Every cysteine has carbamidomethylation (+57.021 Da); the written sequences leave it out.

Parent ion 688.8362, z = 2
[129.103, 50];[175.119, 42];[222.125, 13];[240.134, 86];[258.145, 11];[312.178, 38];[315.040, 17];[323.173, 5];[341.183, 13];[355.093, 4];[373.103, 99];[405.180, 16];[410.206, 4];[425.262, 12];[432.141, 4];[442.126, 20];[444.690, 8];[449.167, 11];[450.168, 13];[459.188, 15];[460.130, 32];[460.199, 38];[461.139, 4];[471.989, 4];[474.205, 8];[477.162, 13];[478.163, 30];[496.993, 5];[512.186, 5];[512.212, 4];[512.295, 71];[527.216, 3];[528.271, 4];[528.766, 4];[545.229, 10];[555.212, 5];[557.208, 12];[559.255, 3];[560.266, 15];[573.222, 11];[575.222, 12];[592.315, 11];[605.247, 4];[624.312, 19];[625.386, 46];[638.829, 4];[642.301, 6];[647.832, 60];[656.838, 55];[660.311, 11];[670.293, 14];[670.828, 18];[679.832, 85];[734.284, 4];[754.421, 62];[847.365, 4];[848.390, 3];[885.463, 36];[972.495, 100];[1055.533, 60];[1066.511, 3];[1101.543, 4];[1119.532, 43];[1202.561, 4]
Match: EKM[Oxidation]SMEISIHR (99%)
Formula: C56H97N17O19S2 | Share of listed intensity explained: 56% | From protein: Serine/threonine-protein kinase PLK1 (PLK1, P53350) | Protein's organism: Homo sapiens | Measured neutral mass: 1375.658 Da | Order taken from the database: E6-I7
Assignments:
[129.103, 50] ?;[175.119, 42] y1;[222.125, 13] ?;[240.134, 86] b2-H2O;[258.145, 11] b2;[312.178, 38] y2;[315.040, 17] ?;[323.173, 5] ?;[341.183, 13] b3-CH4SO;[355.093, 4] ?;[373.103, 99] ?;[405.180, 16] b3;[410.206, 4] ?;[425.262, 12] y3;[432.141, 4] ?;[442.126, 20] ?;[444.690, 8] ?;[449.167, 11] ?;[450.168, 13] ?;[459.188, 15] ?;[460.130, 32] ?;[460.199, 38] ?;[461.139, 4] ?;[471.989, 4] ?;[474.205, 8] b4-H2O;[477.162, 13] ?;[478.163, 30] ?;[496.993, 5] ?;[512.186, 5] ?;[512.212, 4] ?;[512.295, 71] y4;[527.216, 3] ?;[528.271, 4] y9-CH4SO++;[528.766, 4] ?;[545.229, 10] ?;[555.212, 5] ?;[557.208, 12] ?;[559.255, 3] b5-CH4SO;[560.266, 15] y9++;[573.222, 11] ?;[575.222, 12] ?;[592.315, 11] y10-CH4SO++;[605.247, 4] b5-H2O;[624.312, 19] y10++;[625.386, 46] ?;[638.829, 4] ?;[642.301, 6] ?;[647.832, 60] ?;[656.838, 55] prec-CH4SO++;[660.311, 11] ?;[670.293, 14] ?;[670.828, 18] ?;[679.832, 85] prec-H2O++;[734.284, 4] b6-H2O;[754.421, 62] y6;[847.365, 4] b7-H2O;[848.390, 3] ?;[885.463, 36] y7;[972.495, 100] y8;[1055.533, 60] y9-CH4SO;[1066.511, 3] ?;[1101.543, 4] ?;[1119.532, 43] y9;[1202.561, 4] b10

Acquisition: Species of origin: Homo sapiens. The digesting enzyme was trypsin. Fragmented by HCD.